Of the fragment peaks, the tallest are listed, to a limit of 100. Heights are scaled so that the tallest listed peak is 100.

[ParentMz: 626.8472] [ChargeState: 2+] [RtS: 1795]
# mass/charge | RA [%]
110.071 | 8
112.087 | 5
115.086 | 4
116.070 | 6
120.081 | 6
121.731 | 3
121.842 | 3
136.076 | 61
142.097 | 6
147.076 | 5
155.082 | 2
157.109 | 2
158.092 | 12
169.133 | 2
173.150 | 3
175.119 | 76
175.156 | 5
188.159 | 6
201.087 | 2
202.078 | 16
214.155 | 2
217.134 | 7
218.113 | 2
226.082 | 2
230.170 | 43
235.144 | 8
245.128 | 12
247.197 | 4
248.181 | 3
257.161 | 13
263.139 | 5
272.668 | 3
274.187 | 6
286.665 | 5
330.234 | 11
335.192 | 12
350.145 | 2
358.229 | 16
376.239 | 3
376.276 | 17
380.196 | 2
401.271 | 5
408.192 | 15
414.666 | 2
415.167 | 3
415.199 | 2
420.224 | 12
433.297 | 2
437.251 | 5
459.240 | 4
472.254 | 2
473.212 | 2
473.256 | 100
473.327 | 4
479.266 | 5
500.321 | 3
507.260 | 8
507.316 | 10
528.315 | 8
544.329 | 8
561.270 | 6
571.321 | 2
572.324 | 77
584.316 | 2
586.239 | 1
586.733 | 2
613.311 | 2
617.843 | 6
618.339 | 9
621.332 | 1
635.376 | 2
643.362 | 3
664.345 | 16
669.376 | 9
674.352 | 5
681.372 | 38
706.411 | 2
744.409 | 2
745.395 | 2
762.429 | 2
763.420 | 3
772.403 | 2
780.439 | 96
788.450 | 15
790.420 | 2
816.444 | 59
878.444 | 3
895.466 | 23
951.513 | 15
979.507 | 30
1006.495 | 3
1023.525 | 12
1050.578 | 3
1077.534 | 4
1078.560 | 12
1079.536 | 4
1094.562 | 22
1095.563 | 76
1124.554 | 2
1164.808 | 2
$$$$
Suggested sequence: [+229.1629]-QDVPFYVR (prob. 99%)
Chemical formula: C56[13C]4H90N13[15N]O15
Calculated monoisotopic mass: 1251.6815 Da
Mass error: -1.3 ppm
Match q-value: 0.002
Precursor neutral mass: 1251.680 Da
Order not shown by the fragments: none
Fragment ions: 473.256: b2; 780.439: y6; 572.324: b3; 175.119: y1; 136.076: immonium Y; 816.444: b5; 230.170: cleaved tag; 681.372: y5; 979.507: b6; 895.466: y7; 358.229: b1; 664.345: y5-17; 408.192: internal PFY; 951.513: a6; 788.450: a5; 257.161: y2-17; 420.224: y3-17; 158.092: y1-17; 245.128: internal PF; 330.234: a1; 669.376: b4; 618.339: precursor-17^2; 544.329: a3; 235.144: internal YV-28; 507.260: internal VPFY; 217.134: internal PF-28; 617.843: precursor-18^2; 274.187: y2; 120.081: immonium F; 263.139: internal YV; 112.087: immonium R-17; 437.251: y3; 763.420: y6-17; 878.444: y7-17; 157.109: y1-18; 584.316: y4

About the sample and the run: The sample is from Chryseobacterium sp. P567. Sample details: strain: WX1; material: cells; time: 24 h; medium: doxycycline degradation medium. Cleavage enzyme: trypsin. MS2 spectra: HCD, acquired on Orbitrap Exploris 480.